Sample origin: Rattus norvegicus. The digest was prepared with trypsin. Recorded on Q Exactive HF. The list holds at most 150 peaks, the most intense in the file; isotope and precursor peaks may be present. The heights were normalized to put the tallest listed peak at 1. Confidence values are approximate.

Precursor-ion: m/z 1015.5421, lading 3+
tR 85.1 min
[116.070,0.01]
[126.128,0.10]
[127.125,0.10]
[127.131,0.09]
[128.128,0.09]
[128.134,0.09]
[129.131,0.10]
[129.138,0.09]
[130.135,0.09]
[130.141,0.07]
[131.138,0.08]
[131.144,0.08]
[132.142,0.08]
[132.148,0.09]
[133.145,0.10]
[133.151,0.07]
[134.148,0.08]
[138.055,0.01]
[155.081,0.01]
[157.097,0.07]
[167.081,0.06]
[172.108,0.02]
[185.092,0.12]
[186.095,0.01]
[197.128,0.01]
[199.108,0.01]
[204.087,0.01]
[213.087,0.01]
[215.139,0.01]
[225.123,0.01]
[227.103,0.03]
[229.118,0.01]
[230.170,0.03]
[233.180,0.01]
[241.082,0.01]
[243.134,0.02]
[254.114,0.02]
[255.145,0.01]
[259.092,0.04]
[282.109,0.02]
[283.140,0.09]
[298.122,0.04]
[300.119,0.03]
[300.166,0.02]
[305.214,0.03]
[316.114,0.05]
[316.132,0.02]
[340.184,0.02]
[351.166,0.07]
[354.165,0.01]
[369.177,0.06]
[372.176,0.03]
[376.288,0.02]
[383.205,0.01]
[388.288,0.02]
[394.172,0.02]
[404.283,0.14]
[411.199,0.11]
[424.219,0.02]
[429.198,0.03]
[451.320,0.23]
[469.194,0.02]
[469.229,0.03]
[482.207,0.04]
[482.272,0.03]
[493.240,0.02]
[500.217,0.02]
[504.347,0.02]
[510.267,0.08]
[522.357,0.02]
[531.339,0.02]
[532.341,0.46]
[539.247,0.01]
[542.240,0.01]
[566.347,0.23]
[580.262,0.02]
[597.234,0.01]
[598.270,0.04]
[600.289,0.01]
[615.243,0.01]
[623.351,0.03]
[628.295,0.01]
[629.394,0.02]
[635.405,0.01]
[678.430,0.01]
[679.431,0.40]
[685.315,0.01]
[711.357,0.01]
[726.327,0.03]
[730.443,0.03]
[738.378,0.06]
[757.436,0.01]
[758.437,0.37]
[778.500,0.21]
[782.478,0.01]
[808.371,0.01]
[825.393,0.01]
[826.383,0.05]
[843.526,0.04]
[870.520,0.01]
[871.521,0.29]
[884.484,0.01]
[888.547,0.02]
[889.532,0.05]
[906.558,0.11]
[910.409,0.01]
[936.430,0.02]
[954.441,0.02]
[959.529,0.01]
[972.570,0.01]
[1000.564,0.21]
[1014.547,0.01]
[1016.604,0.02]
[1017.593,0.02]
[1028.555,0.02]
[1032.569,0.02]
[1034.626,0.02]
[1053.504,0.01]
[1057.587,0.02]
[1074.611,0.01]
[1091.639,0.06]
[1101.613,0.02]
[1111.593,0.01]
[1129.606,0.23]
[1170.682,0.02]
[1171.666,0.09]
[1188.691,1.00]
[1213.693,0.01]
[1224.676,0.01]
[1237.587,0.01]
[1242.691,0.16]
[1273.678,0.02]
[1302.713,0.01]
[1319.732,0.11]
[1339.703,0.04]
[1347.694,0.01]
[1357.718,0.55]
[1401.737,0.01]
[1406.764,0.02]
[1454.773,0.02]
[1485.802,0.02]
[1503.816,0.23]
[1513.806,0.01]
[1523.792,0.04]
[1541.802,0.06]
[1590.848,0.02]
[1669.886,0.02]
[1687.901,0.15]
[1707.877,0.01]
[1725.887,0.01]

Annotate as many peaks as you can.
{"451.320": "y1", "566.347": "y2", "679.431": "y3", "778.500": "y4", "906.558": "y5", "1034.626": "y6", "1091.639": "y7", "1188.691": "y8", "1319.732": "y9", "1406.764": "y10", "1503.816": "y11", "1590.848": "y12", "1687.901": "y13", "404.283": "b1", "532.341": "b2", "629.394": "b3", "758.437": "b4", "871.521": "b5", "1000.564": "b6", "1129.606": "b7", "1242.691": "b8", "1357.718": "b9", "1454.773": "b10", "1541.802": "b11", "1725.887": "b13", "888.547": "y5-H2O", "889.532": "y5-NH3", "1017.593": "y6-NH3", "1074.611": "y7-NH3", "1170.682": "y8-H2O", "1171.666": "y8-NH3", "1302.713": "y9-NH3", "1485.802": "y11-H2O", "1669.886": "y13-H2O", "1111.593": "b7-H2O", "1224.676": "b8-H2O", "1339.703": "b9-H2O", "1523.792": "b11-H2O", "1707.877": "b13-H2O", "376.288": "a1", "504.347": "a2", "730.443": "a4", "843.526": "a5", "972.570": "a6", "1101.613": "a7", "1513.806": "a11", "155.081": "internal PG", "157.097": "internal PS-CO", "167.081": "internal PS-H2O", "185.092": "internal PS", "199.108": "internal PE-CO", "213.087": "internal DP", "215.139": "internal EI-CO", "225.123": "internal EI-H2O", "227.103": "internal PE", "229.118": "internal LD", "241.082": "internal EE-H2O", "243.134": "internal EI", "259.092": "internal EE", "282.109": "internal DPS-H2O", "283.140": "internal PGQ", "298.122": "internal PSM-H2O", "300.119": "internal DPS", "316.132": "internal PSM", "340.184": "internal PEI", "354.165": "internal EIE-H2O", "369.177": "internal PSPS", "372.176": "internal EIE", "411.199": "internal PGQQ", "469.229": "internal PEIE", "500.217": "internal PSPSM", "510.267": "internal PGQQV", "598.270": "internal PEIEE", "623.351": "internal PGQQVL", "711.357": "internal PEIEEL", "305.214": "intact tag", "126.128": "tag reporter", "127.125": "tag reporter", "127.131": "tag reporter", "128.128": "tag reporter", "128.134": "tag reporter", "129.131": "tag reporter", "129.138": "tag reporter", "130.135": "tag reporter", "130.141": "tag reporter", "131.138": "tag reporter", "131.144": "tag reporter", "132.142": "tag reporter", "132.148": "tag reporter", "133.145": "tag reporter", "133.151": "tag reporter", "134.148": "tag reporter", "186.095": "internal PS isotope"}

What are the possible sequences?
[TMTpro]-VQPEIEELDPSPSMPGQQVLDK[TMTpro] [99%]

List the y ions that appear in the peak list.
y1, y2, y3, y4, y5, y6, y7, y8, y9, y10, y11, y12 and y13.

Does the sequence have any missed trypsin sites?
There are none.

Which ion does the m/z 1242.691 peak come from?
The peak at m/z 1242.691 belongs to b8, i.e. the first 8 residues (VQPEIEEL), charge 1+.